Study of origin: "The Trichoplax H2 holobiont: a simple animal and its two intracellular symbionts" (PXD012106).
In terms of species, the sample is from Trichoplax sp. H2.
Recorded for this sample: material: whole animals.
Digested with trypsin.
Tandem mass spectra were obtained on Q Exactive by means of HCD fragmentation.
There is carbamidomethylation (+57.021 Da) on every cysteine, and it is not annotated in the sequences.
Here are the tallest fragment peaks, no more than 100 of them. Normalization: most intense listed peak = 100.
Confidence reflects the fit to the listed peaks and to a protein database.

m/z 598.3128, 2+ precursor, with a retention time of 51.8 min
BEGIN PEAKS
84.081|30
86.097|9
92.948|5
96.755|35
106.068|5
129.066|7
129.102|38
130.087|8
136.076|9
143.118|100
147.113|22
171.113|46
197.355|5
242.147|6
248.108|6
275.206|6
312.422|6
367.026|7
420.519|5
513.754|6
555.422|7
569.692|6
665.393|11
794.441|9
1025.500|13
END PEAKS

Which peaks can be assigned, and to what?
imm. K-NH3 (84.081), imm. L/I (86.097), y1-H2O (129.102), y1-NH3 (130.087), imm. Y (136.076), a2 (143.118), y1 (147.113), b2 (171.113), b3 (242.147), y2 (275.206), y5 (665.393), y6 (794.441), y8 (1025.500)

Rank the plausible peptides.
#1 AVACEYNLKK (confidence 0.99)

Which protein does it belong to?
Peptidase S1 domain-containing protein (TRIADDRAFT_63088, B3RNH0, Trichoplax adhaerens), residues 107 to 116.

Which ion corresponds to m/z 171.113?
m/z 171.113: b2, the first 2 residues (AV), charge 1+.

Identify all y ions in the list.
y1, y2, y5, y6 and y8.